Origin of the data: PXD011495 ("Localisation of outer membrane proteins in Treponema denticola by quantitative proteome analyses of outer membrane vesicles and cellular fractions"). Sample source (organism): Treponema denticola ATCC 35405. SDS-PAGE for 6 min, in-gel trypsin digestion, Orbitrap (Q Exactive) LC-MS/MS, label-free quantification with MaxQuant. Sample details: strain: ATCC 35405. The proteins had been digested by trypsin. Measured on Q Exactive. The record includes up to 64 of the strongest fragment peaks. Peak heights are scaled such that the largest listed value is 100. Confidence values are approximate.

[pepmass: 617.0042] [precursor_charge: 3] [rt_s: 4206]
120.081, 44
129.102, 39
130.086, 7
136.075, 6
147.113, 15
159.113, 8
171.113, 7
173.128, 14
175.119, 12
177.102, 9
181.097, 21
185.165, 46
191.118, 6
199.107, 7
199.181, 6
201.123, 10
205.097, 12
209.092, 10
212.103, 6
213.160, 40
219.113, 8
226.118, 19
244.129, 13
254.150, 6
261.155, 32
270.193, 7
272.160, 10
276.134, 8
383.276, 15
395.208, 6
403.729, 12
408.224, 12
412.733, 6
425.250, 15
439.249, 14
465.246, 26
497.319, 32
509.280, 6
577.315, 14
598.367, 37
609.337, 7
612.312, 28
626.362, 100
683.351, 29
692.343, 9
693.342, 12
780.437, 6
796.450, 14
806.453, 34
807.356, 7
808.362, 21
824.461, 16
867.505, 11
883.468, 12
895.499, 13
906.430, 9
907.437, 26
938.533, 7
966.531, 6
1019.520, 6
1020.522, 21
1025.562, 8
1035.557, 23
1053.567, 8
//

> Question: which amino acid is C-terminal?
K = lysine.

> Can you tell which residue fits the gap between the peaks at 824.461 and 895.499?
The match is alanine (A): gap 71.038, residue mass 71.037.

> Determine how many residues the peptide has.
Number of residues: 17.

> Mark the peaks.
147.113 = y1, 261.155 = y2, 408.224 = y3, 465.246 = y4, 612.312 = y5, 683.351 = y6, 883.468 = y8, 270.193 = b2, 383.276 = b3, 497.319 = b4, 626.362 = b5, 824.461 = b7, 412.733 = b7 2+, 895.499 = b8, 966.531 = b9, 1053.567 = b10, 129.102 = y1-H2O, 130.086 = y1-NH3, 244.129 = y2-NH3, 609.337 = b5-NH3, 806.453 = b7-H2O, 403.729 = b7-H2O 2+, 439.249 = b8-H2O 2+, 1035.557 = b10-H2O, 598.367 = a5, 867.505 = a8, 171.113 = PT-CO internal, 173.128 = SL-CO internal, 177.102 = FG-CO internal, 181.097 = PT-H2O internal, 191.118 = AF-CO internal, 199.107 = PT internal, 201.123 = SL internal, 205.097 = FG internal, 219.113 = AF internal, 254.150 = ASL-H2O internal, 272.160 = ASL internal, 276.134 = AFG internal, 120.081 = Imm-F

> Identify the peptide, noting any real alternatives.
RIINEPTAASLAFGFNK
Confidence: near certain